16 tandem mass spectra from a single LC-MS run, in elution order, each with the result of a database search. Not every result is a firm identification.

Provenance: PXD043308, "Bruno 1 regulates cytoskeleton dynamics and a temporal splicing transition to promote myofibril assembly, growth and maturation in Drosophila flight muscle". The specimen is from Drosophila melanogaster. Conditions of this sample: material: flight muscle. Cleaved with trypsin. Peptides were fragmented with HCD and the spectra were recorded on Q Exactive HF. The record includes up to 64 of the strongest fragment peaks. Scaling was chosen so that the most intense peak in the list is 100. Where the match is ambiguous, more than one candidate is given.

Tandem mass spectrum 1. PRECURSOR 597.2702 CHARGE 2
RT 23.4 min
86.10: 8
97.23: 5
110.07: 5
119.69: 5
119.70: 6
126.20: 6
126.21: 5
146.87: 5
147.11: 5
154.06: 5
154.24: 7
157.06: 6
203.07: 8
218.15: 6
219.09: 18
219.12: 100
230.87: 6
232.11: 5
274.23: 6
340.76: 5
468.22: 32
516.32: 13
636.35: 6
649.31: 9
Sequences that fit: {"SDDNLENSTAK": "medium, 75%"}
Annotated peaks:
86.10  imm(L/I)
147.11  y1
203.07  b2
218.15  y2
649.31  y6

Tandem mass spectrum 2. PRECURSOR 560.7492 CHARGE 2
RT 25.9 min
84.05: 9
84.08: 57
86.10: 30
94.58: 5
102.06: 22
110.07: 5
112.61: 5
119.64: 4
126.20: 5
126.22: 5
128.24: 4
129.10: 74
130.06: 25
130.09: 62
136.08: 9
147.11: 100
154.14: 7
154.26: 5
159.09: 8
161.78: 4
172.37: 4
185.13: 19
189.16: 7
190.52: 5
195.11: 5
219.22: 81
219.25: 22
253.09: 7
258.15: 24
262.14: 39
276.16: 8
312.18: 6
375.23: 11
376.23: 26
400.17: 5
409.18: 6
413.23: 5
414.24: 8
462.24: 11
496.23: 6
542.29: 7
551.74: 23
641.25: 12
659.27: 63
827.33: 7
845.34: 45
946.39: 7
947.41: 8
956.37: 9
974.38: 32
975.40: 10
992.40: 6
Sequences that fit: {"EEREDWEK": "medium, 70%"}
Annotated peaks:
84.05  imm(E-18)
84.08  imm(K-17)
102.06  a1
129.10  y1-18
130.09  y1-17
147.11  y1
159.09  imm(W)
258.15  y2-18
276.16  y2
462.24  y3
496.23  y7(2+)
551.74  p-18(2+)
641.25  b5-18
659.27  b5
827.33  b6-18
845.34  b6
946.39  a7
956.37  b7-18
974.38  b7

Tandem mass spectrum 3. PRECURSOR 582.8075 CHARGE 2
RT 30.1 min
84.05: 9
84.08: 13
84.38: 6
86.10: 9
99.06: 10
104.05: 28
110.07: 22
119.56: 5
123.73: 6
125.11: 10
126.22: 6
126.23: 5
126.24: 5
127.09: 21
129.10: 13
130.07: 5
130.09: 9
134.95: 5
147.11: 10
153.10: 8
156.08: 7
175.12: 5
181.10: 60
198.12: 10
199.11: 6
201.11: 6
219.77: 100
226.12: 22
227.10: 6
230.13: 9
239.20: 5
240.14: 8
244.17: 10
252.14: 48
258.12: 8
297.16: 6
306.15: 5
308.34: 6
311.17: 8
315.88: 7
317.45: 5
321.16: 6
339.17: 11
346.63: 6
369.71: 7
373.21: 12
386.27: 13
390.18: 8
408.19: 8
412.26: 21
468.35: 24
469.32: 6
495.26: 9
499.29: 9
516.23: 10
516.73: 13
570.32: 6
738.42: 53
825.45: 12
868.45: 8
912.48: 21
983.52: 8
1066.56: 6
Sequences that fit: no peptide assigned

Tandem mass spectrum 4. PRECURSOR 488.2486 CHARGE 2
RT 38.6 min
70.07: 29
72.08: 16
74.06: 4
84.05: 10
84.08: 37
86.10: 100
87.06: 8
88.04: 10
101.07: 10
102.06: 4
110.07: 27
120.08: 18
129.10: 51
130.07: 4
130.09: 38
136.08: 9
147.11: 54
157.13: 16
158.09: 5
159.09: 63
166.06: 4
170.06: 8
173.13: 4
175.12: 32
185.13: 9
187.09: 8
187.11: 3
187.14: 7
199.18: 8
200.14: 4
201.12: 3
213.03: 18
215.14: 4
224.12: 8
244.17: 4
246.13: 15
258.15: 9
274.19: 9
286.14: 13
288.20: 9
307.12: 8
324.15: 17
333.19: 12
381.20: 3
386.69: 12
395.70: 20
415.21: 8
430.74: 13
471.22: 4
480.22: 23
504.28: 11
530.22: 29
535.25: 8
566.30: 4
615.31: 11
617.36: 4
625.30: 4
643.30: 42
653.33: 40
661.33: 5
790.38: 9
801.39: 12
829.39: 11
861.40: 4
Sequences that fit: {"DREELWK": "very low, 35%"}
Annotated peaks:
84.05  imm(E-18)
84.08  imm(K-17)
86.10  imm(L/I)
88.04  a1
102.06  imm(E)
129.10  y1-18
130.09  y1-17
147.11  y1
159.09  imm(W)
333.19  y2
430.74  y6(2+)
530.22  b4
615.31  a5
625.30  b5-18
643.30  b5
801.39  a6
829.39  b6

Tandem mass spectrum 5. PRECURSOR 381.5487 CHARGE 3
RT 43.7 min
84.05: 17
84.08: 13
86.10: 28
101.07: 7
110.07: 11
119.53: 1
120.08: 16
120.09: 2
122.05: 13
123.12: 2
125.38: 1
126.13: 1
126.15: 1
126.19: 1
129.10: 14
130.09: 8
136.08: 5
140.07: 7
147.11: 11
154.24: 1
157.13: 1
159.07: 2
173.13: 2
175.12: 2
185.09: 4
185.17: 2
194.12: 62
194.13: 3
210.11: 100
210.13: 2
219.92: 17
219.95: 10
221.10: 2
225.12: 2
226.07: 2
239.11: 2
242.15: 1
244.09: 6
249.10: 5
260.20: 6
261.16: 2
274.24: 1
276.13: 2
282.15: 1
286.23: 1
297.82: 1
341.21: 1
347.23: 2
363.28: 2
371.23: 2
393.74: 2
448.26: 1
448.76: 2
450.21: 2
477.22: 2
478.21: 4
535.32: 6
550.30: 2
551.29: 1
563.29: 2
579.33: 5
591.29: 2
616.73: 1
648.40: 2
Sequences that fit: not identified

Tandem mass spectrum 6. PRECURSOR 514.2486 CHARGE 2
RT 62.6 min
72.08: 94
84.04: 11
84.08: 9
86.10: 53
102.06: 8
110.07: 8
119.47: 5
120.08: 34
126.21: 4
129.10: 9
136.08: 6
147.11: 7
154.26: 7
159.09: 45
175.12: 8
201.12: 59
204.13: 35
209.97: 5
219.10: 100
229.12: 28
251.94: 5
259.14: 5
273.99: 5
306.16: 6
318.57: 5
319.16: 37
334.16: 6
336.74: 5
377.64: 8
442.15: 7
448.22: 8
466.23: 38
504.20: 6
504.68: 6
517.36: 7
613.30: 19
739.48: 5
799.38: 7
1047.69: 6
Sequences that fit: unidentified

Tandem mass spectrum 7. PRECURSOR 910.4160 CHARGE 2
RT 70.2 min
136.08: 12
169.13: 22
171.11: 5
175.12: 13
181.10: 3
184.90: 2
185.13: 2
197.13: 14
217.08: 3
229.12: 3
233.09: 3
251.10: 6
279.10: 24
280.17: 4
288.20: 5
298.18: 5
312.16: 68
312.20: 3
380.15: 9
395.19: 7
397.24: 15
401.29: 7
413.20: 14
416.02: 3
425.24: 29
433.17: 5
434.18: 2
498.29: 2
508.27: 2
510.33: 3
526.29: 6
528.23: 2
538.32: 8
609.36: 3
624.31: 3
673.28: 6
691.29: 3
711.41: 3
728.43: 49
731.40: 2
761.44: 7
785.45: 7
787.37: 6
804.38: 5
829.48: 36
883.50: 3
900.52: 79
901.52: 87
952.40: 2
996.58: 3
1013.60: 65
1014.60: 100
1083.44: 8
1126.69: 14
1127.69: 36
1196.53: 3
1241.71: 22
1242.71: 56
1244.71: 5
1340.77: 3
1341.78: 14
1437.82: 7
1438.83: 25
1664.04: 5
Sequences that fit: {"IAFEYIMENANDDFK": "very low, 30%"}
Annotated peaks:
136.08  imm(Y)
185.13  b2
624.31  b5
952.40  y8
1083.44  y9
1196.53  y10
Probably co-isolated: YDTPVDIIATPTEIIR/2 at m/z 908.99, with y1 175.12, b2 279.10, y2 288.20, b3 380.15, y3 401.29, y6 728.43, b7 804.38, y7 829.48, y8 900.52, y9 1013.60, y10 1126.69, y11 1241.71

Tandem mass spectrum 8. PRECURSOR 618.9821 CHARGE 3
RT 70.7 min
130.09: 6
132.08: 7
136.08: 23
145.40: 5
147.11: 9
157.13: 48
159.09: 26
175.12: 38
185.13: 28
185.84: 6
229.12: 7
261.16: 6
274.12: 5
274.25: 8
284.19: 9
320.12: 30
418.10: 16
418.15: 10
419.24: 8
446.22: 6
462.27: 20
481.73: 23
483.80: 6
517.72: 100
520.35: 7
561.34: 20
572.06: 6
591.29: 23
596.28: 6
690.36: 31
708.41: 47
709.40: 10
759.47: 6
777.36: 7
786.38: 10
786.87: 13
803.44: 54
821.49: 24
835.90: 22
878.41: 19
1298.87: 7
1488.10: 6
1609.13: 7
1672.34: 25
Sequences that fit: unidentified

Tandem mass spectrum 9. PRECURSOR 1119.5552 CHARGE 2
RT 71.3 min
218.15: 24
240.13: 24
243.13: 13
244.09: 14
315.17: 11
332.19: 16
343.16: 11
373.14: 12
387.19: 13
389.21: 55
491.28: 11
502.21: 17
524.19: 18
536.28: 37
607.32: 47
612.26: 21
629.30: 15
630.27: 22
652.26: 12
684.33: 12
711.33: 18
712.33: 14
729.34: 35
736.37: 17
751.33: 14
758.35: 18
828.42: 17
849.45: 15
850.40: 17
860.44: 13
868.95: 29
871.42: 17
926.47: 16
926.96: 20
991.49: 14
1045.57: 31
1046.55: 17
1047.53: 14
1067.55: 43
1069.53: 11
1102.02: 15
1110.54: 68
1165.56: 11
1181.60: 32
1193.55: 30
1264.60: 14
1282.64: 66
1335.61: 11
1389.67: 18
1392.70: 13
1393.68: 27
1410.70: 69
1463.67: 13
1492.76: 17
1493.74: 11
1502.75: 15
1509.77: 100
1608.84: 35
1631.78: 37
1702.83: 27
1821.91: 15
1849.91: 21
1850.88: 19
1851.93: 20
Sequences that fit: no peptide assigned

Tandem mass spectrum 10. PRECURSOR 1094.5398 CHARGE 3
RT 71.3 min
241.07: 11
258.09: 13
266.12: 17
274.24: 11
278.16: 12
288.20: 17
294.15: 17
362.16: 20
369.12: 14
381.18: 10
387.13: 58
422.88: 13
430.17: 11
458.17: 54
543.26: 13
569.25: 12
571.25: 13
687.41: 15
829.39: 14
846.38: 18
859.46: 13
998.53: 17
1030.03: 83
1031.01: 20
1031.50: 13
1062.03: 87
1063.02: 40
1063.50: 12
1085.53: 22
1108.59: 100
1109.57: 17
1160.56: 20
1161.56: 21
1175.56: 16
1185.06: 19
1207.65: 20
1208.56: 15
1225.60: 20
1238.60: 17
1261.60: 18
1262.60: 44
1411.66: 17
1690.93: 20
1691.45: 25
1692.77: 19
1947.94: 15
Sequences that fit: not identified

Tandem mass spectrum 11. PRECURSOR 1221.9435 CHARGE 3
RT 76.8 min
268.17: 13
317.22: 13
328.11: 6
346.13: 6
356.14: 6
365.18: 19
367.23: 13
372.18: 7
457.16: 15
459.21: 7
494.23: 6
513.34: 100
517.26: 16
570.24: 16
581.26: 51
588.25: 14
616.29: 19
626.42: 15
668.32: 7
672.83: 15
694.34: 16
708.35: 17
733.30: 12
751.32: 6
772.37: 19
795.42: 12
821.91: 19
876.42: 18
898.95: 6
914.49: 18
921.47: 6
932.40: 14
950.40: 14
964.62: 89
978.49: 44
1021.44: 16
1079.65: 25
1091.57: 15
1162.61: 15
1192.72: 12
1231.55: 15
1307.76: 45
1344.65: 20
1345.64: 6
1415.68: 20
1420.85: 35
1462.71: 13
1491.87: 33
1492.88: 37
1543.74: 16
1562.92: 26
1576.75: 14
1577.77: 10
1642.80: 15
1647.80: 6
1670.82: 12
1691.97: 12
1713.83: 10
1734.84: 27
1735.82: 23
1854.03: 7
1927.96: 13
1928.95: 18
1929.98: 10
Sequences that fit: unknown

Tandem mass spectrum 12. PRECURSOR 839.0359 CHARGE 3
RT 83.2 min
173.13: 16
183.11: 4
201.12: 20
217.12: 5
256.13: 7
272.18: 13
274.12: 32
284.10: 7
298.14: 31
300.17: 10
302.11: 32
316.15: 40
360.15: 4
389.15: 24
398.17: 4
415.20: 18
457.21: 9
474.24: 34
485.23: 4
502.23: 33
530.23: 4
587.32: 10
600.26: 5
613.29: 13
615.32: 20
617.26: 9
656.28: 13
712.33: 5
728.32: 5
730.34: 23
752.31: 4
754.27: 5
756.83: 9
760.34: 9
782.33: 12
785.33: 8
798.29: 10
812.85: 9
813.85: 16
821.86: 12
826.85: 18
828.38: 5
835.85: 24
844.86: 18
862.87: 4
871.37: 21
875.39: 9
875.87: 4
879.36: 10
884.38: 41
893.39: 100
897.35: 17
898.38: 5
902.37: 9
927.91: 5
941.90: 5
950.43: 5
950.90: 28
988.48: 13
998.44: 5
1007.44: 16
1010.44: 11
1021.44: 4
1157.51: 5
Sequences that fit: unknown

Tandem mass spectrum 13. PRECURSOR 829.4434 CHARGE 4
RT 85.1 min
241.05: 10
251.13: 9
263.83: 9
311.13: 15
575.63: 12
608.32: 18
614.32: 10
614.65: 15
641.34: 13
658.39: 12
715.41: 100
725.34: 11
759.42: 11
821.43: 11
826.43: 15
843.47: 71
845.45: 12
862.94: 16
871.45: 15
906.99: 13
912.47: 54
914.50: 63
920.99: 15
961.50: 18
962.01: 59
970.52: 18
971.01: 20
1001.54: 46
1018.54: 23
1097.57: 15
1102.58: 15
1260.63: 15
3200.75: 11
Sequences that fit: none found

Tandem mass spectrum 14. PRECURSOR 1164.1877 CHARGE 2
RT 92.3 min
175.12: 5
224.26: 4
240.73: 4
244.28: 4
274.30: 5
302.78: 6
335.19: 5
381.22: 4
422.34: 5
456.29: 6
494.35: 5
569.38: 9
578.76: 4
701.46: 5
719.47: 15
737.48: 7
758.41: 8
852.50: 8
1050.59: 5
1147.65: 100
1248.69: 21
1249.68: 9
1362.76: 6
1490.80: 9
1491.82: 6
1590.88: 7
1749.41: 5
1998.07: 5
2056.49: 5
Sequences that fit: unidentified

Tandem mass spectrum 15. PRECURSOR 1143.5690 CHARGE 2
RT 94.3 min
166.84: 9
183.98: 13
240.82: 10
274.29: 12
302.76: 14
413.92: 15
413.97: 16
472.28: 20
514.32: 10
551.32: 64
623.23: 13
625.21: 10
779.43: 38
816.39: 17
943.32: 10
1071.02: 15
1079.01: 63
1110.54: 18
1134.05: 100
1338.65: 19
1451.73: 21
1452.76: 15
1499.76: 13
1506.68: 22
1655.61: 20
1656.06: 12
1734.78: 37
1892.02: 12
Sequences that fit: not identified

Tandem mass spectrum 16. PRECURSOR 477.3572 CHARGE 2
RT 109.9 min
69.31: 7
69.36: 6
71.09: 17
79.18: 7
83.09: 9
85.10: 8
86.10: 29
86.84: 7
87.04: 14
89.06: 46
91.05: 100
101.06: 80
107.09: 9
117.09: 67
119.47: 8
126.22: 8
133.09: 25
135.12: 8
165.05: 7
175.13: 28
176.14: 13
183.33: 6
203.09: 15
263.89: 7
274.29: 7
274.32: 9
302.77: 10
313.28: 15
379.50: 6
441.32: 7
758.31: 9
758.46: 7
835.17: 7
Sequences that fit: no confident match